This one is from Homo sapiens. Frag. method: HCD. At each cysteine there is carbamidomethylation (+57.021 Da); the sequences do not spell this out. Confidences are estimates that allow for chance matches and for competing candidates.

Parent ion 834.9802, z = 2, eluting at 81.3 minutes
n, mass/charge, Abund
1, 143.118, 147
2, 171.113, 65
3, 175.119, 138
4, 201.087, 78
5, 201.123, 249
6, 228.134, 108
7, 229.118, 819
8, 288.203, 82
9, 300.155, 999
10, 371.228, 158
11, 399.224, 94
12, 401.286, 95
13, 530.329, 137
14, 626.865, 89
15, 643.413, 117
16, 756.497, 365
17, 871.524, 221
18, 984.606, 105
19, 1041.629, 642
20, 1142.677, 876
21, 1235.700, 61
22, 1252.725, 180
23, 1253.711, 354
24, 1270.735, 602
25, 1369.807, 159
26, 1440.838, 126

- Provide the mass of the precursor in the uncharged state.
  From (m/z − 1.00728) × 2 we get 1667.946 Da.

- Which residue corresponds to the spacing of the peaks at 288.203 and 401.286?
  The interval measures 113.083 and matches leucine or isoleucine (L/I), residue mass 113.084.

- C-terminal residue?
  Arginine (R).

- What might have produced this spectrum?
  {"VEAVQTGLDLLEILR": 0.99}

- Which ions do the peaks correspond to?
  143.118 (internal AV-CO) | 171.113 (internal AV) | 175.119 (y1) | 201.087 (internal EA) | 201.123 (a2) | 228.134 (internal VQ) | 229.118 (b2) | 288.203 (y2) | 300.155 (b3) | 371.228 (a4) | 399.224 (b4) | 401.286 (y3) | 530.329 (y4) | 626.865 (y11-H2O++) | 643.413 (y5) | 756.497 (y6) | 871.524 (y7) | 984.606 (y8) | 1041.629 (y9) | 1142.677 (y10) | 1252.725 (y11-H2O) | 1253.711 (y11-NH3) | 1270.735 (y11) | 1369.807 (y12) | 1440.838 (y13)

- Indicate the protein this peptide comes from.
  2',3'-cyclic-nucleotide 3'-phosphodiesterase (CNP, P09543), residues 339 to 353.